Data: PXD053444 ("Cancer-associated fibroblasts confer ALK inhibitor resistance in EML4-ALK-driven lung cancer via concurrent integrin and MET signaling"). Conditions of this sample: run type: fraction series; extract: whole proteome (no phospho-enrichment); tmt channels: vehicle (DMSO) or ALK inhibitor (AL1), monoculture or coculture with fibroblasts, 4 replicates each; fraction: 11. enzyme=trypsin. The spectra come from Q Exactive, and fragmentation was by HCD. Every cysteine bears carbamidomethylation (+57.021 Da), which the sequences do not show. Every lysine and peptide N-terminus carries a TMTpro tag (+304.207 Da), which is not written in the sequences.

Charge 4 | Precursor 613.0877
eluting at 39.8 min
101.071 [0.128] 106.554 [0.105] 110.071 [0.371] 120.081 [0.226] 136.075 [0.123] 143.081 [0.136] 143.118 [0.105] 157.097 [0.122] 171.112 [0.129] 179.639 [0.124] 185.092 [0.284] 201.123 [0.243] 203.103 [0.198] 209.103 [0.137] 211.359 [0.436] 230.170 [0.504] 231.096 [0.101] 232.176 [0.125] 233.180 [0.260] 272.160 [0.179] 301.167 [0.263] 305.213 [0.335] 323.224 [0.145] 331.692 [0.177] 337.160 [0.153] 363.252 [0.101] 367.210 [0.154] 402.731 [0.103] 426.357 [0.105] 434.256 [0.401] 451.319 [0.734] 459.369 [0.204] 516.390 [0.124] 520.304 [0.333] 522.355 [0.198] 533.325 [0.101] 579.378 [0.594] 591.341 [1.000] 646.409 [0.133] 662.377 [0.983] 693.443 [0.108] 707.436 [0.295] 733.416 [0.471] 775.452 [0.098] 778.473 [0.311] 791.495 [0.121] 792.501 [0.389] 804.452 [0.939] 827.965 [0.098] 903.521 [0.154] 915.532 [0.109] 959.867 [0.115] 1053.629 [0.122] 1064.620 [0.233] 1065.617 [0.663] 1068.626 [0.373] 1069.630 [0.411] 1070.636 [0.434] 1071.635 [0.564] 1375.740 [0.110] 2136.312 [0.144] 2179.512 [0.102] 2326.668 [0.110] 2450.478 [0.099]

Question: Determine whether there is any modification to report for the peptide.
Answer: No reportable modification.

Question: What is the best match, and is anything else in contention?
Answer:
#1 SGAAAAAVTTETAQHAQGAK - very high

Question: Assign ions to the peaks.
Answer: 101.071: imm. Q | 110.071: imm. H | 272.160: internal AVT | 305.213: whole tag | 337.160: internal AQH | 451.319: y1 | 520.304: b3 | 522.355: y2 | 579.378: y3 | 591.341: b4 | 662.377: b5 | 707.436: y4 | 733.416: b6 | 778.473: y5 | 804.452: b7 | 903.521: b8 | 915.532: y6